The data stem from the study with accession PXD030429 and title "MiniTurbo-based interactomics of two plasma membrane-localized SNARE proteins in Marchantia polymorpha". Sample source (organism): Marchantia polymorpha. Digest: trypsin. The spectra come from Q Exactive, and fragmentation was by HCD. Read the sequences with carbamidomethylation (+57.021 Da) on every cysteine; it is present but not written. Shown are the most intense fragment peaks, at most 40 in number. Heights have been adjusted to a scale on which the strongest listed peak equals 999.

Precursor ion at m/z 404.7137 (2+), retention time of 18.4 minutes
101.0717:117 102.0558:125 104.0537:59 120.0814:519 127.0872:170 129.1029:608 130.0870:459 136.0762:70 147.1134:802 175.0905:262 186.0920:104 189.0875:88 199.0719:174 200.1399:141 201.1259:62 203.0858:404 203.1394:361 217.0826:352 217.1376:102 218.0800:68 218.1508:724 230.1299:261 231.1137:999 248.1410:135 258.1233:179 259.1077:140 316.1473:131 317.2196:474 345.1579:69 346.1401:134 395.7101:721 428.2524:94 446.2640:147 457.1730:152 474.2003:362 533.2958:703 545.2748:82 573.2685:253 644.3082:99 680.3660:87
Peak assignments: 147.1134 = y1 | 218.1508 = y2 | 317.2196 = y3 | 446.2640 = y4 | 533.2958 = y5 | 680.3660 = y6 | 129.1029 = y1-H2O | 130.0870 = y1-NH3 | 200.1399 = y2-H2O | 201.1259 = y2-NH3 | 428.2524 = y4-H2O | 258.1233 = b2-H2O | 259.1077 = b2-NH3 | 345.1579 = b3-H2O | 346.1401 = b3-NH3 | 474.2003 = b4-H2O | 573.2685 = b5-H2O | 644.3082 = b6-H2O | 101.0717 = a1 | 248.1410 = a2 | 395.7101 = precursor-H2O++ | 189.0875 = internal SE-CO | 199.0719 = internal SE-H2O | 217.0826 = internal SE | 102.0558 = immonium E | 120.0814 = immonium F
Peptide matches:
#1 QFSEVAK: very strong, 99%
Mods: none; Formula: C36H57N9O12; Monoisotopic mass: 807.4127 Da; Error: +0.2 ppm; Intensity explained: 71%; Observed mass: 807.413 Da; Order not shown by the fragments: none